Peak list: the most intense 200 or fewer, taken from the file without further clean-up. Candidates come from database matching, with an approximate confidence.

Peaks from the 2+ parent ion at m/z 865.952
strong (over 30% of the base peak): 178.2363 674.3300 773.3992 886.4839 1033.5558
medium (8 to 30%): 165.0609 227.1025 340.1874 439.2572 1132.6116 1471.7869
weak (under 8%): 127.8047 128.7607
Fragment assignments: 674.3300 -> y(5) | 773.3992 -> y(6) +V | 886.4839 -> y(7) +L | 1033.5558 -> y(8) +F | 1132.6116 -> y(9) +V | 1471.7869 -> y(12) +PEL | 227.1025 -> int PE | 340.1874 -> int PEL | 439.2572 -> int PELV
Rank 1: AGMPELVFLVPELC[Carbamidomethyl]R, probability 90%
Molecular formula: C78H127N19O21S2
Share of listed intensity explained: 85%
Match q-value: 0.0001
From protein: Piwi-like protein Siwi (LOC113497222, A0A7E5VWI4)
Protein positions: 414-428
Observed mass: 1729.889 Da
Order not shown by the fragments: A1-M3, P4-L6, P11-R15

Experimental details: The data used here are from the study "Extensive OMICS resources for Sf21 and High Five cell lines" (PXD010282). Species listed for the study: Spodoptera frugiperda and Trichoplusia ni. The digestion used trypsin. Processing: isotope clusters collapsed and converted to charge 1; other peaks left as measured.